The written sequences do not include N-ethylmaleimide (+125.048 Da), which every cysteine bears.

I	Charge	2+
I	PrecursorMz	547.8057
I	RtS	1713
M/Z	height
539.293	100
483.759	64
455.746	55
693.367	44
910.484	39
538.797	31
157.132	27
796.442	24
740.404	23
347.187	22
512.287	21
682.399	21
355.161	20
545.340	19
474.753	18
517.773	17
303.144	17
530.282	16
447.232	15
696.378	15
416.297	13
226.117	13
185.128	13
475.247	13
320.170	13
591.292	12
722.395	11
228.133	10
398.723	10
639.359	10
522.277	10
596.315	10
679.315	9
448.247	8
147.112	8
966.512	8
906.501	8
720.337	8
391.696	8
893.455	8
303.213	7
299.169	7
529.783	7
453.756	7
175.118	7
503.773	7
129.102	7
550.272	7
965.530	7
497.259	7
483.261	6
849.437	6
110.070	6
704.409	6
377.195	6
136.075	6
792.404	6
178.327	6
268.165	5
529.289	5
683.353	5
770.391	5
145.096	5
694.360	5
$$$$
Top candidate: ALNNHELRK
Match confidence: 99%
Share of listed intensity explained: 52%
Precursor neutral mass: 1093.597 Da
Termini: one end was not made by the enzyme
Order not fixed by the main ion series: none
Peak labels:
m/z 110.070: imm H
m/z 129.102: y1-H2O
m/z 147.112: y1
m/z 157.132: a2
m/z 185.128: b2
m/z 228.133: internal LN
m/z 299.169: b3
m/z 303.213: y2
m/z 398.723: y6++
m/z 416.297: y3
m/z 447.232: y7-NH3++
m/z 455.746: y7++
m/z 474.753: b8++
m/z 503.773: y8-NH3++
m/z 512.287: y8++
m/z 522.277: a5
m/z 538.797: precursor-H2O++
m/z 539.293: precursor-NH3++
m/z 545.340: y4
m/z 550.272: b5
m/z 679.315: b6
m/z 682.399: y5
m/z 792.404: b7
m/z 796.442: y6
m/z 893.455: y7-NH3
m/z 910.484: y7

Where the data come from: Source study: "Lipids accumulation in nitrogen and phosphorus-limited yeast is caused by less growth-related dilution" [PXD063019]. Organisms in this study: Yarrowia lipolytica and Rhodotorula toruloides. Recorded for this sample: strain: IFO0880; material: cells; method: label-free data-dependent acquisition, Orbitrap Fusion Lumos. Digestion protease: trypsin. The fragments were produced by HCD.